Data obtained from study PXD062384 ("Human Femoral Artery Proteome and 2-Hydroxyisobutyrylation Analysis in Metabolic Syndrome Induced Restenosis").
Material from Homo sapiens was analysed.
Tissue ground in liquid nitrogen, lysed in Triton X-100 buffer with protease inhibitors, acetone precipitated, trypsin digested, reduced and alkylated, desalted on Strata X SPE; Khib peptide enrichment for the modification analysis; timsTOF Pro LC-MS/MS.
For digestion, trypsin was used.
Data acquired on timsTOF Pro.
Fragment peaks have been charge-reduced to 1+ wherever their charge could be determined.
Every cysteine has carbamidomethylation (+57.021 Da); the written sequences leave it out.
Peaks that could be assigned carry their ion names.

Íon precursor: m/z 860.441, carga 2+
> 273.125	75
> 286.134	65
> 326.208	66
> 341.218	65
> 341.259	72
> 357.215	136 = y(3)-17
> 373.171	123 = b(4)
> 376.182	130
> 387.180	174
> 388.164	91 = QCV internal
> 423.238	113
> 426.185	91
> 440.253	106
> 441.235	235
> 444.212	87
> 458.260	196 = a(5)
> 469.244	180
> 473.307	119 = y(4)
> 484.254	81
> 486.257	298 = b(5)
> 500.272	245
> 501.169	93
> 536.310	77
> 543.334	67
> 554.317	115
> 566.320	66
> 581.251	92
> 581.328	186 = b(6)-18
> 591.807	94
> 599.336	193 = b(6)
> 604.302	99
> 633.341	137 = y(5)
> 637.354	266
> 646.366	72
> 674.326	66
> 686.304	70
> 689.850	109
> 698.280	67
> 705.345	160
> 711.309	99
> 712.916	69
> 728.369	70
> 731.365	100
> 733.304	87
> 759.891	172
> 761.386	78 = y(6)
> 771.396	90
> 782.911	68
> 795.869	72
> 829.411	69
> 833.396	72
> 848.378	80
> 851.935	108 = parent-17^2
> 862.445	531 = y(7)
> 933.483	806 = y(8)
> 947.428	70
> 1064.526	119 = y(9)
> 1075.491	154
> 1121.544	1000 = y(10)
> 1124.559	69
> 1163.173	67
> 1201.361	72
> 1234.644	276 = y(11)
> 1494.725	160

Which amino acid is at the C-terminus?
Lysine, written K.

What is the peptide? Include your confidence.
  VGDTLLGMATQCVQVK (confident)

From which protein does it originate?
Protein argonaute-4 (AGO4, Q9HCK5), residues 527 to 542 (shared; other genes: 2).

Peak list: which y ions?
y4, y5, y6, y7, y8, y9, y10 and y11.

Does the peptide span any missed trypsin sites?
None present.

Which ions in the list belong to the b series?
b4, b5 and b6.